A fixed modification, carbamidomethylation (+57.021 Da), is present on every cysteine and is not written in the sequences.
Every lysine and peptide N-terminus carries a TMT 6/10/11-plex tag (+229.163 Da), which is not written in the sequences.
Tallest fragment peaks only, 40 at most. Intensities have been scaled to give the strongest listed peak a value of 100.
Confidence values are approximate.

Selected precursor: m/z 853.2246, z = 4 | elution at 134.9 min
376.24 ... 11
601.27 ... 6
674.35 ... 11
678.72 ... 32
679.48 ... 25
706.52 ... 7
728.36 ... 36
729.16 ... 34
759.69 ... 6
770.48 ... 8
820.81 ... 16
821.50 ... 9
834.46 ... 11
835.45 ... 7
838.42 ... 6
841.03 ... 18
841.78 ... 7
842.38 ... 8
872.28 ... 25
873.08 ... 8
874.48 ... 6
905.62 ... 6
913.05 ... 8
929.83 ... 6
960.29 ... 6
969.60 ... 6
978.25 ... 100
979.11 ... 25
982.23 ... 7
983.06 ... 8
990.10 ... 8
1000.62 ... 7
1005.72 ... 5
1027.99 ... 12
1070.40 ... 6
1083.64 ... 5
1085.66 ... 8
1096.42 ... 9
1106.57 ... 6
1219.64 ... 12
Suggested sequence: ANSGLSMESIHVPDPVISIAMKPSNK (prob. 0.90)
Modified residues: only the fixed ones; Chemical formula: C141[13C]12H256N35[15N]3O44S2; Calculated monoisotopic mass: 3408.8718 Da; Matched intensity: 54%; Bond coverage: 9 of 25; Species: Homo sapiens; Precursor neutral mass: 3408.869 Da; Residues the ladder does not order: A1-M7, E8-S9, P15-K22, P23-N25
Annotated peaks:
- 376.24: y1
- 674.35: y4
- 929.83: y13++
- 978.25: y14++
- 1027.99: y15++
- 1096.42: y16++
- 841.03: y19+++
- 1106.57: b9
- 1219.64: b10
- 678.72: b11++
- 728.36: b12++
- 834.46: b14++
- 913.05: b22+++
- 872.28: y12++ or b7-H2O

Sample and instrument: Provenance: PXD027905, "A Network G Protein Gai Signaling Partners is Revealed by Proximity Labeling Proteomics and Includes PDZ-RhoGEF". The sample was sourced from Homo sapiens. Digestion enzyme: trypsin. Instrument used: Orbitrap Fusion. Fragmentation used: CID. Fragments were measured at unit resolution, so match them within 0.5 m/z.